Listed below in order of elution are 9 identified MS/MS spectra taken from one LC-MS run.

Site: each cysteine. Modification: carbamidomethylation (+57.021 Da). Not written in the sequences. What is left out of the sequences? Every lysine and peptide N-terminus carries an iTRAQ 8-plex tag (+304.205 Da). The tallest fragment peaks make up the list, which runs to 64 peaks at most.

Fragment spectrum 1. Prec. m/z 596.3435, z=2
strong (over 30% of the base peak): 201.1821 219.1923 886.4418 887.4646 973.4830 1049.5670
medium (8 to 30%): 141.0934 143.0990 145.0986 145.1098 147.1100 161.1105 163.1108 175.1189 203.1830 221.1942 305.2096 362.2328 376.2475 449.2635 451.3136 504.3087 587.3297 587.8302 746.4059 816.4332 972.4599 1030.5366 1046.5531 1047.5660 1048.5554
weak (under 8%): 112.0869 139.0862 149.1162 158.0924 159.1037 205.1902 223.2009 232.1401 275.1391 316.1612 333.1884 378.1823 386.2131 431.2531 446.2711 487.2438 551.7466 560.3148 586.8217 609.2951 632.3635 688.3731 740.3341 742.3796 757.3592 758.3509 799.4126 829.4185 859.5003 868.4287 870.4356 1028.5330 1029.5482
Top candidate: AQQNLTGR
Match confidence: 99%
Fragment annotation: b1 (376.2475); y7 (816.4332); y1 (175.1189); precursor-NH3^2+ (587.8302); b4 (746.4059); b2 (504.3087); precursor-H2O^2+ (587.3297); immonium R-NH3 (112.0869); y6 (688.3731); y3 (333.1884); y1-NH3 (158.0924); y5 (560.3148); y2 (232.1401); y7-NH3 (799.4126); b3 (632.3635); y3-NH3 (316.1612); b5 (859.5003); y4 (446.2711)

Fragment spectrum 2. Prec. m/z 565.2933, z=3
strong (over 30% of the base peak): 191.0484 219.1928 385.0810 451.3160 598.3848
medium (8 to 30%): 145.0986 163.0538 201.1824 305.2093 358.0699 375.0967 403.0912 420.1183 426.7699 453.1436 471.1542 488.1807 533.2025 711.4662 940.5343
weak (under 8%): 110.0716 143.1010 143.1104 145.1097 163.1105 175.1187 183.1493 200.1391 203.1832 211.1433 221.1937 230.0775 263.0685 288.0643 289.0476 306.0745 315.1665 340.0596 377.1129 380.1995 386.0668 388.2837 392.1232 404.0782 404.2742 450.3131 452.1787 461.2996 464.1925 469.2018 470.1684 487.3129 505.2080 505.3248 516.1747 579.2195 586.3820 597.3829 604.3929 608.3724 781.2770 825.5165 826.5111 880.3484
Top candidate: VTVPIVSDDECR
Match confidence: 90%
Fragment annotation: b3 (604.3929); y6 (781.2770); b1 (404.2742); b2-H2O (487.3129); b2 (505.3248); y4 (579.2195); y7 (880.3484); y1 (175.1187); y3 (464.1925); b3-H2O (586.3820)

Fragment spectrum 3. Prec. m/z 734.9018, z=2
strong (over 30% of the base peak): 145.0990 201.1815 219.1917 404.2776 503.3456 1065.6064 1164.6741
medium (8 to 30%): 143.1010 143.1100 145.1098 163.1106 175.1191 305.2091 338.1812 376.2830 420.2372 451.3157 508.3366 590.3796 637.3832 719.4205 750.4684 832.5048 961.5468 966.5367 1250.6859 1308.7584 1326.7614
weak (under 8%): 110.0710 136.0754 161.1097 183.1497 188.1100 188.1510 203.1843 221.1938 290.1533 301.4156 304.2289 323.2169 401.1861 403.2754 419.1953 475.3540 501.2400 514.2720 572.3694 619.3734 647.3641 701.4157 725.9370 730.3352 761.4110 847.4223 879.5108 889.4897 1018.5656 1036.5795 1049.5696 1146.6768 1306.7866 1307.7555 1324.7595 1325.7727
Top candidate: DVQLELEYR
Match confidence: 90%
Fragment annotation: whole tag (305.2091); b1 (420.2372); y1 (175.1191); y2 (338.1812); b3 (647.3641); a3 (619.3734); immonium Y (136.0754); b5 (889.4897)

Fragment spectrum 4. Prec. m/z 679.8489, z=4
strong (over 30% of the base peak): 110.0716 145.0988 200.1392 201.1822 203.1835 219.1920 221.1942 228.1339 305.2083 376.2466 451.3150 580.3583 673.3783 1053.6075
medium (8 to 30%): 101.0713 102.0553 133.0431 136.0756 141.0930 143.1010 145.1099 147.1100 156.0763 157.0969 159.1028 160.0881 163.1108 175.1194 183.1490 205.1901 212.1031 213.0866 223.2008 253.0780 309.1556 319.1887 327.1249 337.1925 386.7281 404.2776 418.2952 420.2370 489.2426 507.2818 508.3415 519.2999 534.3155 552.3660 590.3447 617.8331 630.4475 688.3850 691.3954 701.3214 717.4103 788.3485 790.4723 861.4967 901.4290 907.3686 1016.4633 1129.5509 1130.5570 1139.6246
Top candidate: DVATVAFCDAQSTSEIHEK
Match confidence: 99%
Fragment annotation: y1 (451.3150); immonium H (110.0716); b4-H2O (673.3783); y2 (580.3583); b1 (420.2370); b6 (861.4967); y3 (717.4103); b4 (691.3954); b3 (590.3447); y8^2+ (617.8331); immonium Q (101.0713); b2 (519.2999); immonium C(cam) (133.0431); b5 (790.4723); immonium E (102.0553)

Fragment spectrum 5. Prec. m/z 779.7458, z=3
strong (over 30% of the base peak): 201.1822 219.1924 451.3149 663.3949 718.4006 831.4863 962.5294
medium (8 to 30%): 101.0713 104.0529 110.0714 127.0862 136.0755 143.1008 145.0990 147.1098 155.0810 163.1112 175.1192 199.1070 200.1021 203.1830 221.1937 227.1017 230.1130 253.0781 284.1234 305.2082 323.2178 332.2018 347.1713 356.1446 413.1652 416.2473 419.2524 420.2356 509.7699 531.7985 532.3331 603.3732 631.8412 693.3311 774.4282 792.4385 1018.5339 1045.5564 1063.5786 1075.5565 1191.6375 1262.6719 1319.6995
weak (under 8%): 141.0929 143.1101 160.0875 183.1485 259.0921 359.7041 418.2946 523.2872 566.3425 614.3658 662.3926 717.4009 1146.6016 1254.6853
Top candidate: NIADLMTQAGPEEPDK
Match confidence: 99%
Fragment annotation: y3 (663.3949); b4 (718.4006); y1 (451.3149); b5 (831.4863); b6 (962.5294); int(PE) (227.1017); int(PEE) (356.1446); y6 (1018.5339); b1 (419.2524); int(TQ) (230.1130); y7 (1075.5565); int(GPE) (284.1234); b3 (603.3732); b2 (532.3331); immonium M (104.0529); y6^2+ (509.7699); int(GP) (155.0810); y4 (792.4385); y3^2+ (332.2018); y4-H2O (774.4282); int(PE-CO) (199.1070); b7-H2O (1045.5564); int(GPEE) (413.1652); b8 (1191.6375); int(GP-CO) (127.0862); b9 (1262.6719); b7 (1063.5786); immonium Q (101.0713); b10 (1319.6995); int(QA) (200.1021); y8 (1146.6016); y2 (566.3425); int(EE) (259.0921)

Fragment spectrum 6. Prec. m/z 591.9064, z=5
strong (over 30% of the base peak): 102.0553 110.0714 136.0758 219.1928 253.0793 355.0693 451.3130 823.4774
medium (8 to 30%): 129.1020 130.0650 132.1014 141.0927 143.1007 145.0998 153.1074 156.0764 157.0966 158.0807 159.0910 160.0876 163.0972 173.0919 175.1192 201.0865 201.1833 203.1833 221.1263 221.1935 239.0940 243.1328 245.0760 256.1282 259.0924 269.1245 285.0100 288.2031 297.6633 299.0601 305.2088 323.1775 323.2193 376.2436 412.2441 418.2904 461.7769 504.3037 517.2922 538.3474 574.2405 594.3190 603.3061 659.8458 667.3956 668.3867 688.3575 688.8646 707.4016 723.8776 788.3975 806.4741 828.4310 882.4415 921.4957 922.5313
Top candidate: TFEHVASEIGAEEAEEVGVEHLLR
Match confidence: 90%
Fragment annotation: immonium E (102.0553); y7 (823.4774); immonium H (110.0714); y4 (538.3474); y1 (175.1192); y7^2+ (412.2441); y5 (667.3956); b10^2+ isotope (688.8646); y8^2+ (461.7769); b8^2+ (603.3061); y8 (922.5313); y9-H2O^2+ (517.2922); b12^2+ (788.3975); b11^2+ (723.8776); b9^2+ (659.8458); b10^2+ (688.3575); y2 (288.2031)

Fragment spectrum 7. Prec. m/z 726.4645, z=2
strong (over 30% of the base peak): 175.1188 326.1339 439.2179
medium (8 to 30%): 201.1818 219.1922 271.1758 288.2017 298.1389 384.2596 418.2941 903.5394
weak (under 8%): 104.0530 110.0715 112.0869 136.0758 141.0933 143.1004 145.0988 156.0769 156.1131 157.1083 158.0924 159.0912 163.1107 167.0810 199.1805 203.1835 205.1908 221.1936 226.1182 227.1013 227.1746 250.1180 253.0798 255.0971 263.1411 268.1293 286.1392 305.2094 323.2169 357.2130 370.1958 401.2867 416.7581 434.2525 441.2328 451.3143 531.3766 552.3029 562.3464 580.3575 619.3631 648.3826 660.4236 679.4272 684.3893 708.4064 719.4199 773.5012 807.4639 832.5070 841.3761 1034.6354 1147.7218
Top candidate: LLELVEK
Match confidence: 90%
Fragment annotation: y5-H2O (903.5394); b1 (418.2941); y1 (451.3143); whole tag (305.2094); b3 (660.4236); b4 (773.5012); y6 (1034.6354); y2-H2O (562.3464); y2 (580.3575); y3 (679.4272); b2 (531.3766)

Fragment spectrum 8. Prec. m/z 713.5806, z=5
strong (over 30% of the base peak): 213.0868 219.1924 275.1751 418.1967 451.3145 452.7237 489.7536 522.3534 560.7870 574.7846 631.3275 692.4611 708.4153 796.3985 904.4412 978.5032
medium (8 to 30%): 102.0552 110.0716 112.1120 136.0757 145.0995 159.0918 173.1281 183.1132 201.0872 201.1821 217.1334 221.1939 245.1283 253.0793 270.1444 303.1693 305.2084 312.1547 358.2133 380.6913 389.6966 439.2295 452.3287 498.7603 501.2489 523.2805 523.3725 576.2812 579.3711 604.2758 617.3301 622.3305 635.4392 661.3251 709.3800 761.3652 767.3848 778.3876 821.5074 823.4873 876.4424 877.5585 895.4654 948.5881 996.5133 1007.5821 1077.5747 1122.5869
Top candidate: STESSVTVPDVPSIHDLFAEAEAGGAGLAK
Match confidence: 90%
Fragment annotation: y1 (451.3145); y2 (522.3534); b16^2+ (978.5032); y4 (692.4611); b5 (796.3985); b5-H2O (778.3876); int(VPD) (312.1547); b3 (622.3305); b4 (709.3800); b7 (996.5133); y3 (635.4392); b6 (895.4654); immonium H (110.0716); immonium E (102.0552); b8-H2O (1077.5747); y8 (948.5881)

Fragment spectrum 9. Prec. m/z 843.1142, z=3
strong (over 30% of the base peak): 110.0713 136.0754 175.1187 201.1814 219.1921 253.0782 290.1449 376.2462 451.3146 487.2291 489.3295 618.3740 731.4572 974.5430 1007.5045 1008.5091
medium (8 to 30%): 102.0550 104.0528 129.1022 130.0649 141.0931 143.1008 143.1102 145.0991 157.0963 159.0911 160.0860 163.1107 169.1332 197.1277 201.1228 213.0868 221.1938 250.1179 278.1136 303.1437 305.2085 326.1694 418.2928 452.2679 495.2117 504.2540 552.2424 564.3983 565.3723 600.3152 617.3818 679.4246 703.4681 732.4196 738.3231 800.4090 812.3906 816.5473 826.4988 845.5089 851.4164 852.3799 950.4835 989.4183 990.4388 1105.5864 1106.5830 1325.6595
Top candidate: LAQDLEMYGVNYFDIK
Match confidence: 99%
Fragment annotation: immonium Y (136.0754); y1 (451.3146); b6 (974.5430); b2 (489.3295); b1 (418.2928); b7 isotope (1106.5830); whole tag (305.2085); y2 (564.3983); b7 (1105.5864); b4 (732.4196); immonium M (104.0528); y4 (826.4988); y3 (679.4246); immonium E (102.0550); b3 (617.3818); b9 (1325.6595); b5 (845.5089)

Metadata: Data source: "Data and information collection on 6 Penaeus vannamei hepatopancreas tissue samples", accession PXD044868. Sample from Penaeus vannamei. Recorded for this sample: material: hepatopancreas; treatment: white spot syndrome virus infection; time: 12 h post infection. Digestion of the proteins employed trypsin. Instrument of acquisition: Q Exactive HF.